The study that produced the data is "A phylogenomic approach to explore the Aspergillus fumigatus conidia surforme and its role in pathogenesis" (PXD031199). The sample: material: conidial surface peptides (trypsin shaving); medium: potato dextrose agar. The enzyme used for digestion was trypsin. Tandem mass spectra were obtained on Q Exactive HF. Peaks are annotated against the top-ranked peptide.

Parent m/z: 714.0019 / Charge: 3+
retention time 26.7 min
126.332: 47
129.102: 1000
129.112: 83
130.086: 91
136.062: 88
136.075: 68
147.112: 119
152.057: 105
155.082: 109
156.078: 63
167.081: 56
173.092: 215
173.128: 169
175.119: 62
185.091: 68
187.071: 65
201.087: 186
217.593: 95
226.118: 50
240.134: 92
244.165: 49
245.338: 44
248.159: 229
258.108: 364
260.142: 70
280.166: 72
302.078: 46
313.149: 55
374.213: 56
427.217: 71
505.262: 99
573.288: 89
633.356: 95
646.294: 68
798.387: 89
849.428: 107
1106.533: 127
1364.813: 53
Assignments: 147.112 = y1, 248.159 = y2, 505.262 = y5, 633.356 = y6, 849.428 = y8, 1106.533 = y11, 201.087 = b2, 258.108 = b3, 129.102 = y1-18, 130.086 = y1-17, 173.092 = a2
ID: AEGMKEEMKGEASEKAGETK
Conf.: 90%
Mods: none
Precursor mass error: +0.7 ppm
Backbone bonds with an ion: 8 of 19
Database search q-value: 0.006
Observed mass: 2138.984 Da